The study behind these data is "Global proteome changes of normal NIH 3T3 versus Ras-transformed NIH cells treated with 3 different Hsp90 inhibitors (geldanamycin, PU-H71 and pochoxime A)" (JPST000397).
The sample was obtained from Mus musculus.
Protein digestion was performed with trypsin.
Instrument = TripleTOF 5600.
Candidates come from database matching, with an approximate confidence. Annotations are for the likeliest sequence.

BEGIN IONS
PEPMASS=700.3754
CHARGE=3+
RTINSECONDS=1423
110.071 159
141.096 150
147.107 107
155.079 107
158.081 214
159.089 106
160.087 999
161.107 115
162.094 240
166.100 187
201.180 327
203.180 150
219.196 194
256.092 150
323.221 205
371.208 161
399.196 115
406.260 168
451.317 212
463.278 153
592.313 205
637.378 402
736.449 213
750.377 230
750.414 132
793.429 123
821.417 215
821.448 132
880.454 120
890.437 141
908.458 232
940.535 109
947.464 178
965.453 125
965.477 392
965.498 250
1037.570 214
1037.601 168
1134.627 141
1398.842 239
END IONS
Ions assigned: y1 +K[+304.2054] 451.317, y3 +GE 637.378, y4 +V 736.449, y6 +GF 940.535, y7 +P 1037.601, y8 +P 1134.627, b1 +[+304.2054]-T 406.260, b2 +G 463.278, b3 +E 592.313, b5 +TG 750.377, b6 +A 821.417, b7 +S 908.458, b8 +G 965.477, b7-H2O 890.437, b8-H2O 947.464, a6 793.429
Best match: [+304.2054]-TGETGASGPPGFVGEK[+304.2054] 99%
Modified residues: an iTRAQ 8-plex tag on the N-terminus and an iTRAQ 8-plex tag on K16
Elemental formula: C78[13C]14H147N23[15N]2O30
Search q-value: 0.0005
Organism: Mus musculus
Order not shown by the fragments: T4-G5, G11-F12, G14-E15